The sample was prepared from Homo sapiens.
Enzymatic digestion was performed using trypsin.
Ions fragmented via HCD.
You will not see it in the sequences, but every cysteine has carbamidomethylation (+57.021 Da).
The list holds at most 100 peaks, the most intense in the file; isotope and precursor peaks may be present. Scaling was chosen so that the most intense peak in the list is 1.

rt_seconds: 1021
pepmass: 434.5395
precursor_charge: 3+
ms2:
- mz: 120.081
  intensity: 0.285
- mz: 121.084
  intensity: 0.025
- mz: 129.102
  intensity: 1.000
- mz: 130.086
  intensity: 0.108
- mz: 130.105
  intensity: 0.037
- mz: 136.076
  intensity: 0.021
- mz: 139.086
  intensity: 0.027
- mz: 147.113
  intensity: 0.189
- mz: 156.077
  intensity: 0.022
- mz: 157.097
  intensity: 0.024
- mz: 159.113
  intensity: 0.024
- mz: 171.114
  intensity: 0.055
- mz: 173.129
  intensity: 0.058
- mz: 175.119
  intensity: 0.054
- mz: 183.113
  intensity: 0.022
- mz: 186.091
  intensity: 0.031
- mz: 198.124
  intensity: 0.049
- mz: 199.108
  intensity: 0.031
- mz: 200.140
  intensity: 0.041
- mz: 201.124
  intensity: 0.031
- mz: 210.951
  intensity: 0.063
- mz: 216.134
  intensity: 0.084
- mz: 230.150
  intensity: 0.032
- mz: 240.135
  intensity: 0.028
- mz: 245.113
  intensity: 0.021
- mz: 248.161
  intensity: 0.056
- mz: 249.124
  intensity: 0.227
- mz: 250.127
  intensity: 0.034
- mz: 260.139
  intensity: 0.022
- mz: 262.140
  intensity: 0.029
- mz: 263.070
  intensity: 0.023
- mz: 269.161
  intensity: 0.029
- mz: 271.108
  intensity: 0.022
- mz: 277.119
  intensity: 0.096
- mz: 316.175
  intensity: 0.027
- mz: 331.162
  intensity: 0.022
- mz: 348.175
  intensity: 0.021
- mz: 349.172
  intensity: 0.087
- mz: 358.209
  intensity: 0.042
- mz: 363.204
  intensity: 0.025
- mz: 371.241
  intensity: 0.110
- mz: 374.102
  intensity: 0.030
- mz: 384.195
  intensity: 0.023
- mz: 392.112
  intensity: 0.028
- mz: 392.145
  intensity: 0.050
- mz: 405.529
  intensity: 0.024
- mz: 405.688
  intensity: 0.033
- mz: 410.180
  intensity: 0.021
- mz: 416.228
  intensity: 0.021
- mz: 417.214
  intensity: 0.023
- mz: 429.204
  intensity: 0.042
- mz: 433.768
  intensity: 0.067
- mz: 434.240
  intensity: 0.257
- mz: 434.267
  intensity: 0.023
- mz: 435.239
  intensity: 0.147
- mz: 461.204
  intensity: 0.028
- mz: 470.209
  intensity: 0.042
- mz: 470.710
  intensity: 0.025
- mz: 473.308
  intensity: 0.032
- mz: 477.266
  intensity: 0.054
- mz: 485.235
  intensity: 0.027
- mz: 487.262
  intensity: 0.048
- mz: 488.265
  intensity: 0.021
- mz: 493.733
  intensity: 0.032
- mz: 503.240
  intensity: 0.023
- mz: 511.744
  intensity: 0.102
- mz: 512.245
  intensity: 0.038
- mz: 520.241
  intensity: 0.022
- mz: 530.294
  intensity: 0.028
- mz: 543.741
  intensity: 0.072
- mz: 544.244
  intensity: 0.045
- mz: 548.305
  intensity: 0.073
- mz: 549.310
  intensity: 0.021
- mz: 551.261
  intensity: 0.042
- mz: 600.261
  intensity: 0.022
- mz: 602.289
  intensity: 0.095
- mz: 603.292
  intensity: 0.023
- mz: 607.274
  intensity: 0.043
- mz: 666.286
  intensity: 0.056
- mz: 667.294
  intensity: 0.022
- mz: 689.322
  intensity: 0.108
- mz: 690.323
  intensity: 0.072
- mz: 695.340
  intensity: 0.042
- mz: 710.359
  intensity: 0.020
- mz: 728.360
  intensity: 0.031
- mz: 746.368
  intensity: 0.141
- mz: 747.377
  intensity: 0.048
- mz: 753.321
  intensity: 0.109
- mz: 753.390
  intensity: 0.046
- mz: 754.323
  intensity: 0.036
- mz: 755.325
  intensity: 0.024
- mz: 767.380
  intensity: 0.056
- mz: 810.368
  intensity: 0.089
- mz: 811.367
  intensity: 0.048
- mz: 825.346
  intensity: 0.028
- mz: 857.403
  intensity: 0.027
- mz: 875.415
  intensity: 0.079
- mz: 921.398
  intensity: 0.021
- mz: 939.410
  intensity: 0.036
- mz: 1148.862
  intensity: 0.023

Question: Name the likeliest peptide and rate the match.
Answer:
#1 SKFEDM(ox)AKSDK (confidence 99%)

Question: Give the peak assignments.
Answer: 120.081 F immonium, 121.084 F immonium 13C, 129.102 y1-18, 130.086 y1-17, 130.105 y1-18 13C, 147.113 y1, 198.124 b2-18, 199.108 b2-17, 216.134 b2, 245.113 y2-17, 262.140 y2, 316.175 y6-64^2, 331.162 y3-18, 348.175 y6^2, 349.172 y3, 363.204 b3, 374.102 internal EDM(ox)-18, 392.112 internal EDM(ox), 392.145 internal FED, 405.529 y10^3, 405.688 y7^2, 461.204 y8-18^2, 470.209 y8^2, 470.710 y8^2 13C, 477.266 y4, 511.744 y9-64^2, 512.245 y9-64^2 13C, 520.241 internal KFED, 530.294 y5-18, 543.741 y9^2, 544.244 y9^2 13C, 548.305 y5, 549.310 y5 13C, 607.274 b5, 695.340 y6, 746.368 y7-64, 747.377 y7-64 13C, 810.368 y7, 811.367 y7 13C, 825.346 b7, 875.415 y8-64, 921.398 y8-18, 939.410 y8